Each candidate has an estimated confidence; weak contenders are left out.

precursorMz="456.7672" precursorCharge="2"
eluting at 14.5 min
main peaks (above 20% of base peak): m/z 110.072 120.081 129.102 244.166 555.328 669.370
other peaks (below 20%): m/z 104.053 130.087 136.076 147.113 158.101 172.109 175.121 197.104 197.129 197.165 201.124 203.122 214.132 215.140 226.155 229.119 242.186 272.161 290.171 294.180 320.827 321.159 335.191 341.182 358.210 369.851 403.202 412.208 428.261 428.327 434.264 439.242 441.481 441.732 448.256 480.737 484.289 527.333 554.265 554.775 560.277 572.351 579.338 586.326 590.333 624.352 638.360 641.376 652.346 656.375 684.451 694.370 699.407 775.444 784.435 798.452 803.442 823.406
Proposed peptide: GRIEVNPK
Chance of being right: 0.99
Theoretical neutral mass: 911.5189 Da
Backbone bonds with an ion: 6 of 7
From protein: Replication protein A (rpa, Q6LYF9)
Position in protein: 484-491
Taxon: Methanococcus maripaludis
Observed mass: 911.520 Da
Peptide ends: one end was not made by the enzyme
Stretches of unproven order: E4-V5
Annotation: 129.102 is y1-18 | 130.087 is y1-17 | 147.113 is y1 | 197.104 is b2-17 | 201.124 is int. EV-28 | 214.132 is b2 | 226.155 is y2-18 | 229.119 is int. EV | 244.166 is y2 | 335.191 is b6^2+ | 341.182 is y3-17 | 358.210 is y3 | 428.261 is y7^2+ | 448.256 is p-17^2+ | 527.333 is a5 | 555.328 is b5 | 586.326 is y5 | 641.376 is a6 | 652.346 is b6-17 | 669.370 is b6 | 699.407 is y6

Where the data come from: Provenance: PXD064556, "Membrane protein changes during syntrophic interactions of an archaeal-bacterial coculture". Organisms in this study: Nitratidesulfovibrio vulgaris str. Hildenborough and Methanococcus maripaludis S2. Sample details: treatment: monoculture; material: whole cells; medium: CCMA medium, anaerobic, 37 °C; time: stationary phase. Protease used: trypsin. The spectra come from Orbitrap Exploris 480, and fragmentation was by HCD.